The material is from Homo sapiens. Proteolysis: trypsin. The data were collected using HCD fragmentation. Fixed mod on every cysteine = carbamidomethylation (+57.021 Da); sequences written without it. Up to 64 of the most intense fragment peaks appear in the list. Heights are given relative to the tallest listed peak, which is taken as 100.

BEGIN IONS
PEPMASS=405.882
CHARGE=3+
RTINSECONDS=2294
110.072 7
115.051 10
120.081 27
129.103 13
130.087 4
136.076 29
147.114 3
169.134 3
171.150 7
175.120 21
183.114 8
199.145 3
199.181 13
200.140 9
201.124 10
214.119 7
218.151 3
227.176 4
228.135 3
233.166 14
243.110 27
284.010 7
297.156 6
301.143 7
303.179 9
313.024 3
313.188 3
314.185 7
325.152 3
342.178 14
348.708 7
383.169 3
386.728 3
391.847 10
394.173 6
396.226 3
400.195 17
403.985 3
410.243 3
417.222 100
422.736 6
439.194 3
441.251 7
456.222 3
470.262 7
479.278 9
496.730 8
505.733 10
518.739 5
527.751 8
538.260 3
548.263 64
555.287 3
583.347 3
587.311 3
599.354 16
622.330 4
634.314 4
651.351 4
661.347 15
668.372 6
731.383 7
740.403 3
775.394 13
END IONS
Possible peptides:
1. GGQVVNLMNQR [high]
PTMs: none | Bonds covered: 9 of 10 | Precursor neutral mass: 1214.624 Da
Explained peaks:
- y(1), 175.12
- y(2), 303.18
- y(3), 417.22
- y(4), 548.26
- y(5), 661.35
- y(6), 775.39
- b(2), 115.05
- b(3), 243.11
- b(4), 342.18
- b(5), 441.25
- b(6), 555.29
- b(7), 668.37
- y(3)-NH3, 400.20
- b(4)-NH3, 325.15
- b(6)-NH3, 538.26
- b(7)-NH3, 651.35
- a(4), 314.19
- VV-CO internal, 171.15
- VV internal, 199.15
- QV-CO internal, 200.14
- VN internal, 214.12
- QV internal, 228.14
- VVN internal, 313.19